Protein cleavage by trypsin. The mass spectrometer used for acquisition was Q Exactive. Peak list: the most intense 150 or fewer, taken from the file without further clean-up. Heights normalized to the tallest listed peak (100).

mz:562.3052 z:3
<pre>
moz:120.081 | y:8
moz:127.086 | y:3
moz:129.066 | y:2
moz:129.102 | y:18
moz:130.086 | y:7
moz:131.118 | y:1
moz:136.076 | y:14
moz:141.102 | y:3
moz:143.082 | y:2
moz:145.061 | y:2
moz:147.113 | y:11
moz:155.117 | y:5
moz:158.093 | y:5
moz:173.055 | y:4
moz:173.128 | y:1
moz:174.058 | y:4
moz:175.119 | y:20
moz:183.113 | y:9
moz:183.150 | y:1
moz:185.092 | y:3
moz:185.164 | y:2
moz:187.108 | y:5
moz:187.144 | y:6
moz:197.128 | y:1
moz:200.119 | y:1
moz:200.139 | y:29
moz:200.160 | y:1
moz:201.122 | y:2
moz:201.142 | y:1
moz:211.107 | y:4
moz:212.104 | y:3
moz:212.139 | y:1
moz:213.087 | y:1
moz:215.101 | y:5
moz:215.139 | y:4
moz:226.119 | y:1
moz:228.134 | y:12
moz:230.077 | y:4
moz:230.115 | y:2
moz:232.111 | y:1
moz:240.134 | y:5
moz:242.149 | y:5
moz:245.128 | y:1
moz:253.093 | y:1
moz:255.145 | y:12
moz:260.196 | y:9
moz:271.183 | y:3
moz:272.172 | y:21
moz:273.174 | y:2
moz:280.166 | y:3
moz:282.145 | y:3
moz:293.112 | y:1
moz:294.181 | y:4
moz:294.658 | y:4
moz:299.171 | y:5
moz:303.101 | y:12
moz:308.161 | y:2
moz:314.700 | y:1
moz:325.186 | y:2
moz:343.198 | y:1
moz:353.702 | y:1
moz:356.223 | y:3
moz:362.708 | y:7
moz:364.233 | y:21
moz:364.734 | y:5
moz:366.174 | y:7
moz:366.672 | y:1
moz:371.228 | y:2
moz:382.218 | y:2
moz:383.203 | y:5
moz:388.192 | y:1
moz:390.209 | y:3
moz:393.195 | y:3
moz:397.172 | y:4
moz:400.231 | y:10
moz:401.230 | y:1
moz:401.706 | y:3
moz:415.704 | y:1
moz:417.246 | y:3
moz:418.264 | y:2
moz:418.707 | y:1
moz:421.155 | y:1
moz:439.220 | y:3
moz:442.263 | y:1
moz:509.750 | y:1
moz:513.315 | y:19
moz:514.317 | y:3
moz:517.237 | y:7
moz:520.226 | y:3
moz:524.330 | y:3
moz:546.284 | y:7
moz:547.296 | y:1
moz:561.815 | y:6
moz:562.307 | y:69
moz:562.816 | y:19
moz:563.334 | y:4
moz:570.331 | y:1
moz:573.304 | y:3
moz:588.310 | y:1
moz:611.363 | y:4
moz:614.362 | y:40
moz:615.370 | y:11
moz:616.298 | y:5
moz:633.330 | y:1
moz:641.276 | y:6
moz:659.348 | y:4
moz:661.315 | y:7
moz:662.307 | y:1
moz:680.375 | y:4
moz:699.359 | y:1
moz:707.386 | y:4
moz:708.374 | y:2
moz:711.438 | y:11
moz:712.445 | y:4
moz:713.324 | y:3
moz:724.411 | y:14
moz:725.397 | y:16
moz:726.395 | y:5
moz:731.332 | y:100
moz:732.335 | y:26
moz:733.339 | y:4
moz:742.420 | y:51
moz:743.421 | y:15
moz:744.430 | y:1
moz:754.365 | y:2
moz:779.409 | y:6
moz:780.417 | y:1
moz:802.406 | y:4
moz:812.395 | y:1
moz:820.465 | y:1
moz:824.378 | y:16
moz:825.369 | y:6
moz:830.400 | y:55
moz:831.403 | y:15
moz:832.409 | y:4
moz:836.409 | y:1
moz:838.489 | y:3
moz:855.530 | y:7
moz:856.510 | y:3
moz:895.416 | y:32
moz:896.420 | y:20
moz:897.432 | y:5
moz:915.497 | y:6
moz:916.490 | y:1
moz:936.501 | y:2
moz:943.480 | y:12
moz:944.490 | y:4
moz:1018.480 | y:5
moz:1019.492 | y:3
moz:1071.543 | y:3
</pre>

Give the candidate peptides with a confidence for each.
{"GSRSEVDVIQTIQPR": 0.99}

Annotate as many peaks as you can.
145.061  b2+
158.093  y1-NH3+
175.119  y1+
187.108  internal VD-CO
187.144  internal TI-CO
197.128  internal TI-H2O
212.104  internal QT-H2O
215.101  internal VD
215.139  internal TI
226.119  internal QP
230.115  internal QT
242.149  internal IQ
255.145  y2-NH3+
272.172  y2+
273.174  y2+ 13C
299.171  y5-NH3++
325.186  internal IQT-H2O
343.198  internal IQT
362.708  y6-H2O++
366.174  b7++
366.672  b7++ 13C
382.218  y3-H2O+
383.203  y3-NH3+
388.192  b4+
400.231  y3+
415.704  b8++
442.263  internal VIQT
513.315  y4+
514.317  y4+ 13C
517.237  b5+
562.307  precursor+++
614.362  y5+
615.370  y5+ 13C
713.324  b7-H2O+
724.411  y6-H2O+
725.397  y6-NH3+
726.395  y6-NH3+ 13C
731.332  b7+
732.335  b7+ 13C
733.339  b7+ 13C2
742.420  y6+
743.421  y6+ 13C
744.430  y6+ 13C2
802.406  a8+
812.395  b8-H2O+
830.400  b8+
831.403  b8+ 13C
832.409  b8+ 13C2
943.480  b9+
944.490  b9+ 13C
1071.543  b10+